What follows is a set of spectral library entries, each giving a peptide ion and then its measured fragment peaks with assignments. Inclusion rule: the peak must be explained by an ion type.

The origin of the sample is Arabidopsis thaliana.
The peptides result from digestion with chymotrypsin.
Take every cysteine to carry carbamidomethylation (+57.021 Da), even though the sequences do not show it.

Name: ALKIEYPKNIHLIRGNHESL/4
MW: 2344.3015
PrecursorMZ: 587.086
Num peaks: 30
426.31 13 b4+
555.35 15 b5+
621.03 11 b16+++
701.38 14 b6-NH3+
718.41 19 b6+
721.06 10 y18+++
925.48 16 y8+
1175.63 34 y10+
1288.72 13 y11+
1385.74 11 y12-NH3+
1402.76 30 y12+
1512.83 14 y13-H2O+
1530.85 14 y13+
1609.88 16 y14-H2O+
1627.91 73 y14+
1772.95 9 y15-H2O+
1790.97 43 y15+
1861.09 13 b16+
1902.00 54 y16-H2O+
1970.15 44 a17+
1998.14 29 b17+
2015.07 17 y17-H2O+
2099.20 19 a18+
2127.18 40 b18+
2143.17 52 y18-H2O+
2161.19 72 y18+
2196.19 9 b19-H2O+
2214.21 26 b19+
2274.28 29 y19+
2345.31 100 parent+
Reliability: secure

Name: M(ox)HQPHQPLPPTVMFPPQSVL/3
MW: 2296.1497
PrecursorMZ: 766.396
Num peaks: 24
323.17 6 int PPQ
410.21 10 int PPQS
413.16 3 b3+
509.27 5 int PPQSV
541.77 3 b9++
543.32 3 y5+
640.37 32 y6+
681.33 4 b12-H2O++
775.33 3 b6+
787.43 6 y7+
985.47 19 b8+
1083.54 7 b19++
1280.62 6 b11+
1362.68 11 b12-NH3+
1379.68 20 b12+
1510.73 43 b13+
1629.81 9 a14+
1639.80 6 b14-H2O+
1657.80 100 b14+
1754.86 15 b15+
1979.98 8 b17+
2048.99 41 b18-H2O+
2067.00 40 b18+
2148.05 9 b19-H2O+
Reliability: probable

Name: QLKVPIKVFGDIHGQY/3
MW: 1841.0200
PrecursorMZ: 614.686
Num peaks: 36
339.24 16 int PIK
353.22 9 b3-NH3+
438.31 20 int LKVP
444.80 21 b8-H2O++
451.30 15 b4-H2O+
452.29 42 b4-NH3+
469.31 30 b4+
504.22 35 y4+
566.36 10 b5+
617.30 19 y5+
661.44 24 b6-H2O+
662.42 38 b6-NH3+
679.45 32 b6+
732.33 11 y6+
772.33 9 y7-NH3+
789.35 61 y7+
789.54 29 b7-H2O+
790.52 17 b7-NH3+
807.55 10 b7+
888.60 52 b8-H2O+
906.62 10 b8+
936.42 100 y8+
1035.49 42 y9+
1035.68 9 b9-H2O+
1163.59 33 y10+
1207.71 17 b11-H2O+
1356.71 9 y12-NH3+
1373.73 53 y12+
1457.86 20 b13-H2O+
1472.79 18 y13+
1514.88 9 b14-H2O+
1600.89 29 y14+
1642.94 36 b15-H2O+
1660.95 26 b15+
1713.97 10 y15+
1842.03 40 parent+
Reliability: secure

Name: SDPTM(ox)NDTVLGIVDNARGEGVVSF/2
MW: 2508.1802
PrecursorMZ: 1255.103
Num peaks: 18
548.20 1 b5+
694.34 1 y7+
850.44 2 y8+
878.32 2 b8+
921.48 1 y9+
959.38 2 b9-H2O+
977.39 3 b9+
1035.53 2 y10+
1090.47 3 b10+
1150.55 2 y11+
1249.62 2 y12+
1419.73 1 y14+
2141.01 2 b21-NH3+
2158.01 5 b21+
2257.08 9 b22+
2307.13 8 y22+
2344.12 4 b23+
2509.20 100 parent+
Reliability: secure